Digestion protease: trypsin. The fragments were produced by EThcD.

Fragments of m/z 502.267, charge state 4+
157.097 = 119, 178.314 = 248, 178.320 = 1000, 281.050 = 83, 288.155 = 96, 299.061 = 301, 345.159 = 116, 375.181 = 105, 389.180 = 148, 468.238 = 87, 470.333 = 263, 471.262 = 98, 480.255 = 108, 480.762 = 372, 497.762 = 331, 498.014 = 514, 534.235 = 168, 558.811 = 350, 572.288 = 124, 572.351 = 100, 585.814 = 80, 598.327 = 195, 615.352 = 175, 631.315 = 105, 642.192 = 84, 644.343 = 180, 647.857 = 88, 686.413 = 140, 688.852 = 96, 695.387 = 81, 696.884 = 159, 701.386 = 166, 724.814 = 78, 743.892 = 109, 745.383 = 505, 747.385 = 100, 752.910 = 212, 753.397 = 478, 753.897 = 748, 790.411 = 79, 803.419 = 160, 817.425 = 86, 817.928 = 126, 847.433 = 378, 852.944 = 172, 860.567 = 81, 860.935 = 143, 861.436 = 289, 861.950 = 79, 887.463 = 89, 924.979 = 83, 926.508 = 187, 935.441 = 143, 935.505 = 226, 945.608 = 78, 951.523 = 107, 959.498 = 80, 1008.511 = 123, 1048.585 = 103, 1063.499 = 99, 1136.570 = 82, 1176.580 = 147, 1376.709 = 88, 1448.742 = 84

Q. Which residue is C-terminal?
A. Arginine [R].

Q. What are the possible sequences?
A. ERAEQYLTQLGLWDKR, 99%

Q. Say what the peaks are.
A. 389.18 b6 2+; 497.76 prec-H2O 4+; 498.01 prec-NH3 4+; 558.81 y9 2+; 615.35 y10 2+; 631.32 c5; 696.88 y11 2+; 701.39 z5; 752.91 z12 2+; 803.42 c13 2+; 817.43 z13 2+; 817.93 z13 2+ iso1; 852.94 z14 2+; 860.94 c14 2+; 861.44 c14 2+ iso1; 924.98 c15 2+; 1008.51 c8; 1136.57 c9

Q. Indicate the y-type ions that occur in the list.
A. y9, y10 and y11.

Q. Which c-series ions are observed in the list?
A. c5, c8, c9, c13, c14 and c15.

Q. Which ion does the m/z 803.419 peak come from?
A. At m/z 803.419: c13 2+, corresponding to the first 13 residues (ERAEQYLTQLGLW), charge 2+.

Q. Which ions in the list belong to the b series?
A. b6.